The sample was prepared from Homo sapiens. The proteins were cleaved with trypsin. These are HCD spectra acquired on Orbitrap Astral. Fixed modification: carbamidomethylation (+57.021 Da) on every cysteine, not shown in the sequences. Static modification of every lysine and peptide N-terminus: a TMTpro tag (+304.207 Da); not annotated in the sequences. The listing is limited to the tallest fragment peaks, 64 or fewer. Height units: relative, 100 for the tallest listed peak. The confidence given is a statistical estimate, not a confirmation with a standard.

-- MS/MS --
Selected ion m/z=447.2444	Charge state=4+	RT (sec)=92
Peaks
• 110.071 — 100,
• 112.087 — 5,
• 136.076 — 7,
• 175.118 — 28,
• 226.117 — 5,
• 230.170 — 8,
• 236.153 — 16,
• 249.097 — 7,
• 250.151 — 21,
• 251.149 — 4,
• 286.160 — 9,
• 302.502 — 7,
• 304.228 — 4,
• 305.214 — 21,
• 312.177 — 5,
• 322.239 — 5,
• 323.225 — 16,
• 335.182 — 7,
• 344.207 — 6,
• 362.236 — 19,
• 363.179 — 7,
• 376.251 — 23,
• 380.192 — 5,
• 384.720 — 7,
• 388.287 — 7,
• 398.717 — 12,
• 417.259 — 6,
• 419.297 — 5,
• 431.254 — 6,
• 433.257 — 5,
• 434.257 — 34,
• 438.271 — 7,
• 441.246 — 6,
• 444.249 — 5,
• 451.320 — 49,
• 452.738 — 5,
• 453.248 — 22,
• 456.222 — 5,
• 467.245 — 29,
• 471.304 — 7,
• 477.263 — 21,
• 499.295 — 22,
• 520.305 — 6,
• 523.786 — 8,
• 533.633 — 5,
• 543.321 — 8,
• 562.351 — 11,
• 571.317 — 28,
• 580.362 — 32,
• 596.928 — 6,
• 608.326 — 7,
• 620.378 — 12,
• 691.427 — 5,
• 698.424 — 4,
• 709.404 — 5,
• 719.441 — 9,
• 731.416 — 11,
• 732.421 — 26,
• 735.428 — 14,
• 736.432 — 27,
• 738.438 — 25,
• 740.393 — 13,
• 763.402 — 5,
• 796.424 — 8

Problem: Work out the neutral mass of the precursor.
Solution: Subtract 1.00728 from the m/z and multiply the result by 4: 1784.948 Da.

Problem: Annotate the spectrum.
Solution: 451.320 is y1 +K, 580.362 is y2 +E, 740.393 is y3 +C, 608.326 is y7²⁺, 434.257 is b1 +E, 571.317 is b2 +H, 286.160 is b2²⁺, 796.424 is b4 +PQ, 398.717 is b4²⁺, 467.245 is b5²⁺ +H, 523.786 is b6²⁺ +L, 562.351 is y2-H2O, 543.321 is a2, 363.179 is int. HPQ, 110.071 is imm(H), 305.214 is tag ion

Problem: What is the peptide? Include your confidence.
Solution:
  EHPQHLCEK	99%

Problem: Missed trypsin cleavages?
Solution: No missed sites.

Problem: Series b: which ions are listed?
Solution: b1, b2, b4, b5 and b6.

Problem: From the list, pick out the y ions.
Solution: y1, y2, y3 and y7.

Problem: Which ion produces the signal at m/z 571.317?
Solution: What appears at m/z 571.317 is b2, namely the first 2 residues (EH), charge 1+.